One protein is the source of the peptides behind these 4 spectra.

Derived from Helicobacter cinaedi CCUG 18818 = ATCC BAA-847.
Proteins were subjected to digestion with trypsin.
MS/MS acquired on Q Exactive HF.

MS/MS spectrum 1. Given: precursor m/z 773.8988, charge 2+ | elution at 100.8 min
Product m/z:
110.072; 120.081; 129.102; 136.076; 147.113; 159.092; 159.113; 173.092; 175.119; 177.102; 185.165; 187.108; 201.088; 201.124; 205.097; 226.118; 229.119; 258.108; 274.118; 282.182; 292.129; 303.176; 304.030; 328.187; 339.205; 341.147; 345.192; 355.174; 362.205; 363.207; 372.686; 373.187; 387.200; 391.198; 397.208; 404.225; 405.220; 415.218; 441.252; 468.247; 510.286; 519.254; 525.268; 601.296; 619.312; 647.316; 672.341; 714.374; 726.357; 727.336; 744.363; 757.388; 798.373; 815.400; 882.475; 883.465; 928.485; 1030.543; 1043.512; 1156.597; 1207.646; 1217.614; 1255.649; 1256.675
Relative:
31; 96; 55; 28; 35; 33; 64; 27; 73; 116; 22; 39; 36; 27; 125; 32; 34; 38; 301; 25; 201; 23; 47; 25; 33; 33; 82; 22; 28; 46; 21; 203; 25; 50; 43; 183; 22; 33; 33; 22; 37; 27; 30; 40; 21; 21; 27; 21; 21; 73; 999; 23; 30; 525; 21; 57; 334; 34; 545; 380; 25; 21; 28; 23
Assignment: GFSVIDLAPQDTQR
Estimated confidence: firm
Could also be: n/a
Ions assigned: 175.119 = y1; 303.176 = y2; 404.225 = y3; 519.254 = y4; 647.316 = y5; 744.363 = y6; 815.400 = y7; 928.485 = y8; 1043.512 = y9; 1156.597 = y10; 205.097 = b2; 292.129 = b3; 391.198 = b4; 619.312 = b6; 387.200 = y3-NH3; 726.357 = y6-H2O; 727.336 = y6-NH3; 798.373 = y7-NH3; 274.118 = b3-H2O; 373.187 = b4-H2O; 601.296 = b6-H2O; 882.475 = b9-H2O; 177.102 = a2; 159.113 = int SV-CO; 187.108 = int SV; 201.124 = int ID-CO; 226.118 = int PQ; 229.119 = int ID; 282.182 = int LAP; 328.187 = int VID; 341.147 = int PQD; 397.208 = int DLAP; 415.218 = int SVID; 120.081 = F immonium

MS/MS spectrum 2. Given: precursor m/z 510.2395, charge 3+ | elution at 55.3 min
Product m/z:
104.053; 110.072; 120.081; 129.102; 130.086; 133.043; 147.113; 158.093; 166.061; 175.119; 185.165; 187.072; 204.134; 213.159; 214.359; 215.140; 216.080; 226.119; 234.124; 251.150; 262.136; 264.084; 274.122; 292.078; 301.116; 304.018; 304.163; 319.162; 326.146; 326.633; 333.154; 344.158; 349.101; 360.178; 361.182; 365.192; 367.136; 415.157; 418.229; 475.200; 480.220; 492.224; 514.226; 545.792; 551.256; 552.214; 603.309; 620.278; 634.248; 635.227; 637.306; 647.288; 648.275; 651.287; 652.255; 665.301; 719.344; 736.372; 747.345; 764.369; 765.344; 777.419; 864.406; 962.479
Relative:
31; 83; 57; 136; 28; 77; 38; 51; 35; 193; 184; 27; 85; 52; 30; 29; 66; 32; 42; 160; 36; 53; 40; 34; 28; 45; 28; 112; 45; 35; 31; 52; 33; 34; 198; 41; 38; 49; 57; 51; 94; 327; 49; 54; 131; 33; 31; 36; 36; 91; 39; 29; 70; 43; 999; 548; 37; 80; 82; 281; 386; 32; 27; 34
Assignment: LHNDANVLC(cam)MGER
Estimated confidence: firm
Could also be: n/a
Ions assigned: 175.119 = y1; 304.163 = y2; 361.182 = y3; 492.224 = y4; 652.255 = y5; 326.633 = y5++; 765.344 = y6; 864.406 = y7; 251.150 = b2; 365.192 = b3; 480.220 = b4; 551.256 = b5; 665.301 = b6; 333.154 = b6++; 764.369 = b7; 158.093 = y1-NH3; 344.158 = y3-NH3; 475.200 = y4-NH3; 634.248 = y5-H2O; 635.227 = y5-NH3; 647.288 = b6-H2O; 648.275 = b6-NH3; 747.345 = b7-NH3; 637.306 = a6; 736.372 = a7; 185.165 = int VL-CO; 187.072 = int DA; 213.159 = int VL; 264.084 = int C(cam)M-CO; 274.122 = int LC(cam); 292.078 = int C(cam)M; 301.116 = int NDA; 349.101 = int C(cam)MG; 367.136 = int HND; 415.157 = int NDAN; 104.053 = M immonium; 110.072 = H immonium; 133.043 = C(cam) immonium

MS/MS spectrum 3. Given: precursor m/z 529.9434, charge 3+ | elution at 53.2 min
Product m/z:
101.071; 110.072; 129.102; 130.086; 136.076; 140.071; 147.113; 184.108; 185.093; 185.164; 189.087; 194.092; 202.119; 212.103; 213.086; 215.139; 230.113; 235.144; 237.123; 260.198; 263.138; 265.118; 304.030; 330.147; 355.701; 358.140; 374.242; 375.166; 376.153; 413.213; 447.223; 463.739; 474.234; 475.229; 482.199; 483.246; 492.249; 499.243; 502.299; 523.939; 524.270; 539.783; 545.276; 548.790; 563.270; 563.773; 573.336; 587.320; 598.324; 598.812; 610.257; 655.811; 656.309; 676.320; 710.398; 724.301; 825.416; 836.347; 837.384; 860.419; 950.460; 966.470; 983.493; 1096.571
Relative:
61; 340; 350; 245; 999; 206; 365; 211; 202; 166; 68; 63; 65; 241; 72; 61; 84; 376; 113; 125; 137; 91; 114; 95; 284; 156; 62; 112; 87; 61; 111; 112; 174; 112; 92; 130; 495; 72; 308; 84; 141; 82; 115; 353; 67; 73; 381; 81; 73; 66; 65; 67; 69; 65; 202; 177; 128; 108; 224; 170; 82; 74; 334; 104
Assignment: QTYVIGTDHAGANLK
Estimated confidence: firm
Could also be: n/a
Ions assigned: 147.113 = y1; 260.198 = y2; 374.242 = y3; 502.299 = y5; 573.336 = y6; 710.398 = y7; 355.701 = y7++; 825.416 = y8; 413.213 = y8++; 463.739 = y9++; 983.493 = y10; 1096.571 = y11; 548.790 = y11++; 598.324 = y12++; 230.113 = b2; 492.249 = b4; 129.102 = y1-H2O; 130.086 = y1-NH3; 966.470 = y10-NH3; 483.246 = y10-H2O++; 539.783 = y11-H2O++; 212.103 = b2-H2O; 213.086 = b2-NH3; 375.166 = b3-H2O; 376.153 = b3-NH3; 474.234 = b4-H2O; 587.320 = b5-H2O; 860.419 = b8-H2O; 499.243 = b9-H2O++; 563.270 = b11-H2O++; 655.811 = b13-H2O++; 656.309 = b13-NH3++; 101.071 = a1; 202.119 = a2; 523.939 = prec-H2O+++; 524.270 = prec-NH3+++; 235.144 = int YV-CO; 237.123 = int TY-CO; 263.138 = int YV; 265.118 = int TY; 110.072 = H immonium; 136.076 = Y immonium; 563.773 = b11-H2O++ iso1

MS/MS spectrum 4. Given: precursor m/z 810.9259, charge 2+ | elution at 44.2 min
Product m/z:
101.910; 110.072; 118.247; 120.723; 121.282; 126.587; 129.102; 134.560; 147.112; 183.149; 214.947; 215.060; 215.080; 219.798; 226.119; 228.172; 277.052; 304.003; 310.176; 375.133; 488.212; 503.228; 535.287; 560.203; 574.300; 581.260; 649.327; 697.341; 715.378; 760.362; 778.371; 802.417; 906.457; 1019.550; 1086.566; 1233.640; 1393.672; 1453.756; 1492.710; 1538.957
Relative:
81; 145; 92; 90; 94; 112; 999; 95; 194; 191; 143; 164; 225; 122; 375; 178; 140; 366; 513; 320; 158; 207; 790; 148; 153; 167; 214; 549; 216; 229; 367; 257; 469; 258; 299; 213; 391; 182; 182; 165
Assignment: KVC(cam)DVLKENPQYK
Estimated confidence: firm
Could also be: n/a
Ions assigned: 147.112 = y1; 310.176 = y2; 535.287 = y4; 649.327 = y5; 778.371 = y6; 906.457 = y7; 1019.550 = y8; 1233.640 = y10; 1393.672 = y11; 697.341 = y11++; 228.172 = b2; 503.228 = b4; 715.378 = b6; 1086.566 = b9; 129.102 = y1-H2O; 760.362 = y6-H2O; 802.417 = prec-NH3++; 226.119 = int PQ; 375.133 = int VC(cam)D

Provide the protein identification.
Ribose-5-phosphate isomerase B (rpiB, A0AAI8MLS2).

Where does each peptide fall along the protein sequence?
QTYVIGTDHAGANLK (7-21), GFSVIDLAPQDTQR (32-45), KVCDVLKENPQYK (54-66), LHNDANVLCMGER (103-115).

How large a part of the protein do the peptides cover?
55 of 150 residues (37%).